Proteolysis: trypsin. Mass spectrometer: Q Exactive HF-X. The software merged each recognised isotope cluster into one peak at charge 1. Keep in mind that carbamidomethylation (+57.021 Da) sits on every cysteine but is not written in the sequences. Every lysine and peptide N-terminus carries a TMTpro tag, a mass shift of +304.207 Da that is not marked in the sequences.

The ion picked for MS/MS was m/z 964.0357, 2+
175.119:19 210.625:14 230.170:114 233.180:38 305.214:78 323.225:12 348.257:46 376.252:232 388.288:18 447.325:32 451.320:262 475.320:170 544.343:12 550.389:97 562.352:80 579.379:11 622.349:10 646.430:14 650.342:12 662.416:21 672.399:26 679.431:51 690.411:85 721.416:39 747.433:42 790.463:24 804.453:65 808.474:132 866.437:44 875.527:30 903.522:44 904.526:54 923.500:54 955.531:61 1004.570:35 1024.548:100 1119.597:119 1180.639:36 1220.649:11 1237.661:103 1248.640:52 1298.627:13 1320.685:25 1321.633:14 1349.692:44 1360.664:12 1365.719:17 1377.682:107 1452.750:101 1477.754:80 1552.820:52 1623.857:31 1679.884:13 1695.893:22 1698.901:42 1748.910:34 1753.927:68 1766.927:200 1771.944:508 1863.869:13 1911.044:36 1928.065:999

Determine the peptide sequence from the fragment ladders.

The precursor ion (m/z 964.0357, charge 2+) has a neutral mass of 1926.057 Da.

y series read C-terminus first; origin at water plus a proton (19.018):
y1 451.320: +432.302 = K(+304.21)
y2 550.389: +99.069 = V
y3 679.431: +129.042 = E
y4 808.474: +129.043 = E
y5 923.500: +115.026 = D
y6 1024.548: +101.048 = T
y 1180.639: +156.091 = a gap that may be R, or G + V (this step gives no order)
y 1237.661: +57.022 = G
y 1365.719: +128.058 = Q
y 1452.750: +87.031 = S
MH+ exceeds the last y ion by 474.31, corresponding to a gap that may be A + V, or G + L/I, after taking off the terminal +304.21 (this step gives no order)

b series read N-terminus first; origin at a proton (1.007):
b1 376.252: +375.245 = A with the terminal +304.21
b2 475.320: +99.068 = V
b3 562.352: +87.032 = S
b4 690.411: +128.059 = Q
b5 747.433: +57.022 = G
b6 804.453: +57.020 = G
b7 903.522: +99.069 = V
b8 1004.570: +101.048 = T
b9 1119.597: +115.027 = D
b10 1248.640: +129.043 = E
b11 1377.682: +129.042 = E
What remains between the final b ion and the whole peptide (MH+, less water)? 531.37 = a gap that may be K(+304.21) + V (this step gives no order)

Peptide match AVSQGGVTDEEVK; calc. mass 1926.056 Da.

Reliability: confident, 99%
Peaks accounted for: 451.32 (y1); 376.25 (b1); 475.32 (b2); 808.47 (y4); 1119.60 (b9); 1377.68 (b11); 1237.66 (y9); 1452.75 (y11); 1024.55 (y6); 550.39 (y2); 690.41 (b4); 562.35 (b3); 305.21 (cleaved tag); 804.45 (b6); 923.50 (y5); 1248.64 (b10); 679.43 (y3); 348.26 (a1); 903.52 (b7); 1349.69 (a11); 747.43 (b5); 1180.64 (y8); 1004.57 (b8); 447.33 (a2); 875.53 (a7); 672.40 (b4-H2O); 790.46 (y4-H2O); 662.42 (a4); 1365.72 (y10); 1360.66 (b11-NH3); 544.34 (b3-H2O); 1220.65 (a10)